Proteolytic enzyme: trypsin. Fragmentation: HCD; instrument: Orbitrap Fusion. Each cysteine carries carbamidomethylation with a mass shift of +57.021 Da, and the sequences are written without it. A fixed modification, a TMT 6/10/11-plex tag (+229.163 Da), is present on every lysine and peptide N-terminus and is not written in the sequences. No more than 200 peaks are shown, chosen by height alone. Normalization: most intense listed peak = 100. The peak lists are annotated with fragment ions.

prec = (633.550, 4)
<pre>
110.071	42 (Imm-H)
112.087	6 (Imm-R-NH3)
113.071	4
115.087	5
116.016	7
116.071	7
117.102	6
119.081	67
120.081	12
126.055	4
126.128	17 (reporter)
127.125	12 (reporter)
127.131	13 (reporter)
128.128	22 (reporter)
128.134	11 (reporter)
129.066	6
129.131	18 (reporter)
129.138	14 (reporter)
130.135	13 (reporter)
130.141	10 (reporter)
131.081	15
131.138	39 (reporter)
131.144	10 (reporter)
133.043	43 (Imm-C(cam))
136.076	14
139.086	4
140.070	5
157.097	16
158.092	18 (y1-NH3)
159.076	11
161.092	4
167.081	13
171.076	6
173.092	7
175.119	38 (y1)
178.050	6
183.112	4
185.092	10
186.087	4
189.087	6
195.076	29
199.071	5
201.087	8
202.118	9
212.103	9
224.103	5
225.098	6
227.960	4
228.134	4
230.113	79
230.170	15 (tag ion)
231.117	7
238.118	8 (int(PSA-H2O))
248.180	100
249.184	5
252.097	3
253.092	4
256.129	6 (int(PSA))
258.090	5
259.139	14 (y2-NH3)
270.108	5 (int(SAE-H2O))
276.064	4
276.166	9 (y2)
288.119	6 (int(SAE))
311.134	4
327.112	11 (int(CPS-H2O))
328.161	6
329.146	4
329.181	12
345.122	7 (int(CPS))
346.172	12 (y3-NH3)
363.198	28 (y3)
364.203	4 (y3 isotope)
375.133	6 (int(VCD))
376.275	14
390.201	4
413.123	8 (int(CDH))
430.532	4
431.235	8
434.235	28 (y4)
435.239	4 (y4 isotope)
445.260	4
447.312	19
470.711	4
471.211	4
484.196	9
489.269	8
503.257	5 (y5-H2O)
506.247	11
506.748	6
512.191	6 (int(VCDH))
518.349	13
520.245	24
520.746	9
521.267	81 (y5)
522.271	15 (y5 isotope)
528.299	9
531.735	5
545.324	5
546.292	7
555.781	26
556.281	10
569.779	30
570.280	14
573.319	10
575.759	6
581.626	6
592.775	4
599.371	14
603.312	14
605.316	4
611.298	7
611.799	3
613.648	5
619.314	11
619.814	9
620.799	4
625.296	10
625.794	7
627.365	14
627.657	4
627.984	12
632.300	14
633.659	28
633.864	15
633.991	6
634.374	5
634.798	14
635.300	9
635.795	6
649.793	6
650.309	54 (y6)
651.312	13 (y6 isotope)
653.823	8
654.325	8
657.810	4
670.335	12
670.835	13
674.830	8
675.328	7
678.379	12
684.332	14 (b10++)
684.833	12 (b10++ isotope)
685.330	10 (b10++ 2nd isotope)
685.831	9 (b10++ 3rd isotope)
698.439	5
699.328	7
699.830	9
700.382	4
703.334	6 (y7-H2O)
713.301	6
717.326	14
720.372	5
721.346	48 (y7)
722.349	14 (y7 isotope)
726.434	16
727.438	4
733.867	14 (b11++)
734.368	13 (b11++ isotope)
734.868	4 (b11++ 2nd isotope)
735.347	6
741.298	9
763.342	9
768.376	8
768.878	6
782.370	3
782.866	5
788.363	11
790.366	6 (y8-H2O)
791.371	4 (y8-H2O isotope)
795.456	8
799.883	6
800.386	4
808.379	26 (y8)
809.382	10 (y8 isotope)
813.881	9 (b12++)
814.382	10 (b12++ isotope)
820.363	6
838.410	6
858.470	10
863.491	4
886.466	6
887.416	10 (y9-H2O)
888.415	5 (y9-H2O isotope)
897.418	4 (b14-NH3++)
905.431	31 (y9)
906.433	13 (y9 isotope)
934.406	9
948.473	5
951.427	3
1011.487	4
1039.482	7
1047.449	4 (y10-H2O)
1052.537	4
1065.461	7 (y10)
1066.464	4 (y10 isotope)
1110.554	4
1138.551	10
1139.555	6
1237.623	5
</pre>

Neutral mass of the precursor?
By the relation M = (m/z − 1.00728) × 4, M is 2530.171 Da.

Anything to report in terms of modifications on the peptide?
No modifications to list.

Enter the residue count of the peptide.
Peptide length = 21 residues.

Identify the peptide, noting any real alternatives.
TQVCDHPSNVVCPSAESASTR (confidence 98%)

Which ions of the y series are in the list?
y1, y2, y3, y4, y5, y6, y7, y8, y9 and y10.

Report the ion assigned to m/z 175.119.
At m/z 175.119 the ion is y1, which denotes the last residue (R), charge 1+.

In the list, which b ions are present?
b10, b11 and b12.